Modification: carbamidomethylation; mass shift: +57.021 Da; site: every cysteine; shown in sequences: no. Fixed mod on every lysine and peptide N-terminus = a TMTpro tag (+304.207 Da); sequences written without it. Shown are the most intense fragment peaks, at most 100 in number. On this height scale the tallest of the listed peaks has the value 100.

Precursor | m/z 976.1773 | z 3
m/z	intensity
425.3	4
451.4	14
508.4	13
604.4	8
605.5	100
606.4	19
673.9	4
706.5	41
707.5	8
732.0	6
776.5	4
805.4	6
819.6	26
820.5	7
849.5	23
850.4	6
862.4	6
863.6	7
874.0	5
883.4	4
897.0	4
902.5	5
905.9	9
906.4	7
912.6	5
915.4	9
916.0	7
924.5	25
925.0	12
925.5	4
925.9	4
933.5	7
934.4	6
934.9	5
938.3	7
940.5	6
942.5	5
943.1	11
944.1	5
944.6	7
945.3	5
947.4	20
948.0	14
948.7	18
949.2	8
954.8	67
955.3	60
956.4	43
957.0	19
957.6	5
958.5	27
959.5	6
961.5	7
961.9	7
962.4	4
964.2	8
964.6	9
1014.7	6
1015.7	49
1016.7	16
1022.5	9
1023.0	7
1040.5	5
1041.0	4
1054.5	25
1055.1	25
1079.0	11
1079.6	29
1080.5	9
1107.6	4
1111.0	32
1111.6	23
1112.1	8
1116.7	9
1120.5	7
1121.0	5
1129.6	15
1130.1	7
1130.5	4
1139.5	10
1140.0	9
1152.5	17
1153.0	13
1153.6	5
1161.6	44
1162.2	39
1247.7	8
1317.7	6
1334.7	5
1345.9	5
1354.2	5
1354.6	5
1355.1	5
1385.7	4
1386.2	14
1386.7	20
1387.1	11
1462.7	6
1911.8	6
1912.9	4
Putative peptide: SRWDETPASQM[Oxidation]GGSTPVLTPGK [99%]
Mods: oxidation on M11
Explained intensity: 45%
Bond coverage: 14 of 21
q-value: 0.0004
From protein: Splicing factor 3B subunit 1 (SF3B1, O75533)
Organism: Homo sapiens
Precursor neutral mass: 2925.510 Da
Order not fixed by the main ion series: S1-D4, E5-T6, P7-A8, P16-V17
Marked peaks: {"b4 2+": 425.3, "y1": 451.4, "y2": 508.4, "y3": 605.5, "y3 iso1": 606.4, "y4": 706.5, "y4 iso1": 707.5, "b10 2+": 732.0, "b11 2+": 805.4, "y5": 819.6, "y5 iso1": 820.5, "b4": 849.5, "b4 iso1": 850.4, "b13 2+": 862.4, "b14-H2O 2+": 897.0, "b14 2+": 905.9, "y16 2+": 924.5, "b15-H2O 2+": 947.4, "b5-NH3": 961.5, "y7": 1015.7, "y7 iso1": 1016.7, "b17 2+": 1054.5, "b6": 1079.6, "b6 iso1": 1080.5, "b18 2+": 1111.0, "y8": 1116.7, "b19-H2O 2+": 1152.5, "b19 2+": 1161.6, "b8": 1247.7, "b9": 1334.7, "b10": 1462.7, "b15": 1911.8, "b15 iso1": 1912.9}

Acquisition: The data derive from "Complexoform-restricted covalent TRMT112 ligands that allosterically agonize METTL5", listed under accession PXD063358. The analysed material came from Homo sapiens. Conditions of this sample: strain: Ramos; material: cells; extract: streptavidin enrichment of probe-labelled proteins (protein-directed ABPP); method: TMT multiplex, MS3, Orbitrap; multiplexed conditions: DMSO or competitors FWG-1A, FWG-1B, FWG-2A, FWG-2B (50 µM, 3 h) followed by alkyne probes FWG-3A, FWG-3B, FWG-4A, FWG-4B (10 µM, 1 h); fraction: 07. The protease here was trypsin. Fragmented by CID. Fragment tolerance: 0.5 m/z.